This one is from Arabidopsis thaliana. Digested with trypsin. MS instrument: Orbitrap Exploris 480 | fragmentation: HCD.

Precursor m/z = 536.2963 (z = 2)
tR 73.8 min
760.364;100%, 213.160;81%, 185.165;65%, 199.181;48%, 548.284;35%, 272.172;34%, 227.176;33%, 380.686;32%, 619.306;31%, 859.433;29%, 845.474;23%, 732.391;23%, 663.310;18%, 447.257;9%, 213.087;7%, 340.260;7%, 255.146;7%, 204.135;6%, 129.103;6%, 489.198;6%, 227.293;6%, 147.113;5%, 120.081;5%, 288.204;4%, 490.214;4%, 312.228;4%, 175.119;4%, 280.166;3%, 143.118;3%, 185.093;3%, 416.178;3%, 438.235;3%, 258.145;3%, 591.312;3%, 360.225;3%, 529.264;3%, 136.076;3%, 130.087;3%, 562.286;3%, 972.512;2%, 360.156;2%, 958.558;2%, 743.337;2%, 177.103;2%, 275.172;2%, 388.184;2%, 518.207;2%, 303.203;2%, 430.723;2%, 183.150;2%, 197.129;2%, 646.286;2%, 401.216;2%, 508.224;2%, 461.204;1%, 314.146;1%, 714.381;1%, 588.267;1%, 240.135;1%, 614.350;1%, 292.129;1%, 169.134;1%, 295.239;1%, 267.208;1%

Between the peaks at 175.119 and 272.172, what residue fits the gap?
The separation is 97.053, consistent with proline (P) at residue mass 97.053.

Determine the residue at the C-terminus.
Arginine (R).

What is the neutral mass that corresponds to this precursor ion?
Using (m/z − 1.00728) × 2, the mass is 1070.578 Da.

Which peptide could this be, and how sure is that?
VIVPDFEPR
Assignment confidence: near certain, 99%
Not ruled out: n/a

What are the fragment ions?
175.119 is y1, 272.172 is y2, 401.216 is y3, 548.284 is y4, 663.310 is y5, 760.364 is y6, 380.686 is y6 2+, 859.433 is y7, 972.512 is y8, 213.160 is b2, 312.228 is b3, 255.146 is y2-NH3, 646.286 is y5-NH3, 743.337 is y6-NH3, 185.165 is a2, 169.134 is int VP-CO, 185.093 is int PD-CO, 197.129 is int VP, 213.087 is int PD, 360.156 is int PDF, 489.198 is int PDFE, 120.081 is immonium F